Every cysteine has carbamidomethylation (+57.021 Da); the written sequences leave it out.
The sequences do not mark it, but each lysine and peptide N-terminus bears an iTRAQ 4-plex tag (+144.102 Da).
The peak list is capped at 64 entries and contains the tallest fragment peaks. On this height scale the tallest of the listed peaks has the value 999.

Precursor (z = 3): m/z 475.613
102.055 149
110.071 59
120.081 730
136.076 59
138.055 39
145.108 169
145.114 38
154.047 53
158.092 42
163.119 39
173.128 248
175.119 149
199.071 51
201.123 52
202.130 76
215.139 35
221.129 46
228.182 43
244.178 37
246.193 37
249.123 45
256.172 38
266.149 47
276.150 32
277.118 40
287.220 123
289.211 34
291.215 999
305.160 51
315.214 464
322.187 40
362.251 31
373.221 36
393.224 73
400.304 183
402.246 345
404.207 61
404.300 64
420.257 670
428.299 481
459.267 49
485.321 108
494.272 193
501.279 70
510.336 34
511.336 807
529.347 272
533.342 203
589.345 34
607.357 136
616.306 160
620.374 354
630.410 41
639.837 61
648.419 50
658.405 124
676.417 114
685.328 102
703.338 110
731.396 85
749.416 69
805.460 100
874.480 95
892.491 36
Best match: GLITFESLEK
Estimated confidence: secure, 99%
PTMs: only the fixed ones; Matched intensity: 75%; Backbone bonds with an ion: 9 of 9; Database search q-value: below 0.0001; Protein: Plasminogen receptor (KT) (Plgrkt, Q9D3P8); Organism: Mus musculus; Observed mass: 1423.817 Da
Ion assignments:
* 102.055 = E immonium
* 120.081 = F immonium
* 145.108 = whole tag
* 173.128 = internal-SL-CO
* 201.123 = internal-SL
* 202.130 = b1
* 215.139 = internal-IT
* 221.129 = internal-TF-CO
* 249.123 = internal-TF
* 277.118 = internal-FE
* 287.220 = a2
* 291.215 = y1
* 315.214 = b2
* 400.304 = a3
* 402.246 = y2-H2O
* 420.257 = y2
* 428.299 = b3
* 511.336 = b4-H2O
* 529.347 = b4
* 533.342 = y3
* 620.374 = y4
* 648.419 = a5
* 658.405 = b5-H2O
* 676.417 = b5
* 749.416 = y5
* 805.460 = b6
* 874.480 = b7-H2O
* 892.491 = b7

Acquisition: Sample organism: Mus musculus. Experimental condition: material: sperm; itraq mix: Cmtm4 knockout and wild type. The proteins were cleaved with trypsin. The instrument in this experiment was Q Exactive.